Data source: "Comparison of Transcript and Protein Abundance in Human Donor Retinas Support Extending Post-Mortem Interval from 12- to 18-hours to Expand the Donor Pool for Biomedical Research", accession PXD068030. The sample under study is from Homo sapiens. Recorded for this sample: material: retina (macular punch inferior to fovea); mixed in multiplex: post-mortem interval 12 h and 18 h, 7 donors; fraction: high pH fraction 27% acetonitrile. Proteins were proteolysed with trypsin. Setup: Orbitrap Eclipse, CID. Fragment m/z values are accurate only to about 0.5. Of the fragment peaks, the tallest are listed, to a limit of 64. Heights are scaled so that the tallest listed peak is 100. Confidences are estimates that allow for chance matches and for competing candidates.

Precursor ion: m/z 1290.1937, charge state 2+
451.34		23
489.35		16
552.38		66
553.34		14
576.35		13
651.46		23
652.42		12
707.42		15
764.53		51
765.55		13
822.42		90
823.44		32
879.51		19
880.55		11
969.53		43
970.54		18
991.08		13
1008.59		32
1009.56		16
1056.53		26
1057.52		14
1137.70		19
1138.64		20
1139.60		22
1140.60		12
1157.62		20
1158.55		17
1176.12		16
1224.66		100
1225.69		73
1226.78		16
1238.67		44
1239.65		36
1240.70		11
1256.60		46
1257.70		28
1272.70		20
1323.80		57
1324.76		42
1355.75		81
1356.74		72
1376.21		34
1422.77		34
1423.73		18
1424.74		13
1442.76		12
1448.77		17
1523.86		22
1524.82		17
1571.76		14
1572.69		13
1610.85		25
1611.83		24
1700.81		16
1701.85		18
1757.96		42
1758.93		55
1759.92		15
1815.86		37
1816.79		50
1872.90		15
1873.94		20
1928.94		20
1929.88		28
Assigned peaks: 451.34 [y1 +K[TMTpro]], 552.38 [y2 +T], 651.46 [y3 +V], 764.53 [y4 +L], 879.51 [y5 +D], 1008.59 [y6 +E], 1137.70 [y7 +E], 1224.66 [y8 +S], 1323.80 [y9 +V], 1422.77 [y10 +V], 1523.86 [y11 +T], 1610.85 [y12 +S], 1757.96 [y13 +F], 1872.90 [y14 +D], 489.35 [b2 +[TMTpro]-LA], 576.35 [b3 +S], 707.42 [b4 +M], 822.42 [b5 +D], 969.53 [b6 +F], 1056.53 [b7 +S], 1157.62 [b8 +T], 1256.60 [b9 +V], 1355.75 [b10 +V], 1442.76 [b11 +S], 1571.76 [b12 +E], 1700.81 [b13 +E], 1815.86 [b14 +D], 1928.94 [b15 +L], 1139.60 [b8-H2O], 1238.67 [b9-H2O], 553.34 [y2 isotope], 652.42 [y3 isotope], 765.55 [y4 isotope], 823.44 [b5 isotope], 880.55 [y5 isotope], 970.54 [b6 isotope], 1009.56 [y6 isotope], 1057.52 [b7 isotope], 1140.60 [b8-H2O isotope], 1158.55 [b8 isotope], 1225.69 [y8 isotope], 1239.65 [b9-H2O isotope], 1257.70 [b9 isotope], 1324.76 [y9 isotope], 1356.74 [b10 isotope], 1423.73 [y10 isotope], 1524.82 [y11 isotope], 1572.69 [b12 isotope], 1611.83 [y12 isotope], 1701.85 [b13 isotope], 1758.93 [y13 isotope], 1816.79 [b14 isotope], 1873.94 [y14 isotope], 1929.88 [b15 isotope]
Hits: {"[TMTpro]-LASMDFSTVVSEEDLVTK[TMTpro]": "near certain, 99%"}
PTMs: a TMTpro tag on the N-terminus and a TMTpro tag on K18
Calculated mass: 2578.3697 Da
Error: +1.2 ppm
Matched intensity: 91%
Protein's organism: Homo sapiens
Stretches of unproven order: L1-A2